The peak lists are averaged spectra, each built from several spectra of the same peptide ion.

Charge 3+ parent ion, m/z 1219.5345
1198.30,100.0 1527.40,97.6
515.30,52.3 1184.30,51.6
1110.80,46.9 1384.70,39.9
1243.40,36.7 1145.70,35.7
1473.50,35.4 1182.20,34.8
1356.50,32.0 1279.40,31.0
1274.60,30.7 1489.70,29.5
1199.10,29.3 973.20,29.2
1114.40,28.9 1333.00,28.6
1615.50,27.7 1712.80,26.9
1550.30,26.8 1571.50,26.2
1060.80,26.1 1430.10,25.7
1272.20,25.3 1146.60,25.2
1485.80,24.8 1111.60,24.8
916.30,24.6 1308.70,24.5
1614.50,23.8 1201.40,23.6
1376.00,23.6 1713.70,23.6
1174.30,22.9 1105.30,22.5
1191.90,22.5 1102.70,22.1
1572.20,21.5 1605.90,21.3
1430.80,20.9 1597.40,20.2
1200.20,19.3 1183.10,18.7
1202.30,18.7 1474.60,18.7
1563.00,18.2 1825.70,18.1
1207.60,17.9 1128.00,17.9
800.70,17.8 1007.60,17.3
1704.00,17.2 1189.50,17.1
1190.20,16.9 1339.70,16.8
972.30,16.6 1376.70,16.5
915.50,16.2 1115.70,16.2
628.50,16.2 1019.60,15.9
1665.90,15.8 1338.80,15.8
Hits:
* QNDAEEDSGPAEGPTDVLDQNSLQC[Carbamidomethyl]ADGDISPVGR, 90%
Bonds covered: 13 of 34
Protein: Leucine-rich repeat flightless-interacting protein 1 (Lrrfip1, Q66HF9)
Organism: Rattus norvegicus
Order not fixed by the main ion series: Q1-E5, D7-S8, P10-A11, G13-V17, D19-L23, Q24-A26, D27-D29, P32-R35
Peak identities:
y5: 515.30
y6: 628.50
y9: 915.50
y12: 1274.60
y17^2: 916.30
y18^2: 973.20
y23^2: 1207.60
y24^2: 1272.20
y26^2: 1356.50
y27^2: 1384.70
y29^2: 1485.80
y30^2: 1550.30
b11: 1114.40
b12: 1243.40
b17: 1712.80
b18: 1825.70
b23^2: 1191.90
b31^2: 1615.50
b17 iso1: 1713.70

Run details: organism=Rattus norvegicus. Precursors were fragmented using CID. Fragments were measured at unit resolution, so match them within 0.5 m/z.